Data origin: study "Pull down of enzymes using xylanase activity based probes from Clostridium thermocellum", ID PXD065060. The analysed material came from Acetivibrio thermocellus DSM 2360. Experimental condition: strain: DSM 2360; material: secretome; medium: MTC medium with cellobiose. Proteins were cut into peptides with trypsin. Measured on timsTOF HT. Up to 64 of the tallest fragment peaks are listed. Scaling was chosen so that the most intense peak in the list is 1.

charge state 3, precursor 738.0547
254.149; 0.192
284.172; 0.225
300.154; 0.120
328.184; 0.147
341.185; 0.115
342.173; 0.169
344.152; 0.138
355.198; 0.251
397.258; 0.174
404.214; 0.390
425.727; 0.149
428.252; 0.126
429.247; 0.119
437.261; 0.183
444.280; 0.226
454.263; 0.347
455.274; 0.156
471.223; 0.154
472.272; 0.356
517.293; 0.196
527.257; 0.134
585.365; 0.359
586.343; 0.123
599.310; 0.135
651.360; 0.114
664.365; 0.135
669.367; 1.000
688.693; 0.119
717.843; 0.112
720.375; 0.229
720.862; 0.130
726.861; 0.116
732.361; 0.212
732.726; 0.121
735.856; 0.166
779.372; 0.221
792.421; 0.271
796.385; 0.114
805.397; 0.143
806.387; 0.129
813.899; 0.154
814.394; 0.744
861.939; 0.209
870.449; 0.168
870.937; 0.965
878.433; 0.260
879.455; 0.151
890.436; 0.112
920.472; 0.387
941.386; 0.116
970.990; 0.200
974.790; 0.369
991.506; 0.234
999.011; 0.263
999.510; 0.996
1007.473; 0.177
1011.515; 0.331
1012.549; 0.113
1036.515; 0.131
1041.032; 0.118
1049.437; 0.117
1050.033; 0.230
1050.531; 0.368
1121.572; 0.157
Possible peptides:
* LTGTVIGTQGSWN[+0.9840]NIGNTIHK (low, 60%)
* LTGTVIGTQGSWNN[+0.9840]IGNTIHK (very low, 35%)
Observed mass: 2211.142 Da
Annotation, taking the likeliest candidate: 254.149 -> b3-H2O; 284.172 -> y2; 355.198 -> b4-H2O; 397.258 -> y3; 444.280 -> a5; 454.263 -> b5-H2O; 472.272 -> b5; 585.365 -> b6; 599.310 -> y10 2+; 651.360 -> y6-H2O; 669.367 -> y6; 726.861 -> y13-NH3 2+; 732.361 -> parent-NH3 3+; 805.397 -> y15-H2O 2+; 814.394 -> y15 2+; 861.939 -> y16-H2O 2+; 870.937 -> y16 2+; 879.455 -> y8-NH3; 920.472 -> y17 2+; 970.990 -> y18 2+; 999.510 -> y19 2+; 1011.515 -> y9; 1041.032 -> y20-H2O 2+; 1050.033 -> y20 2+; 1050.531 -> y20 2+ isotope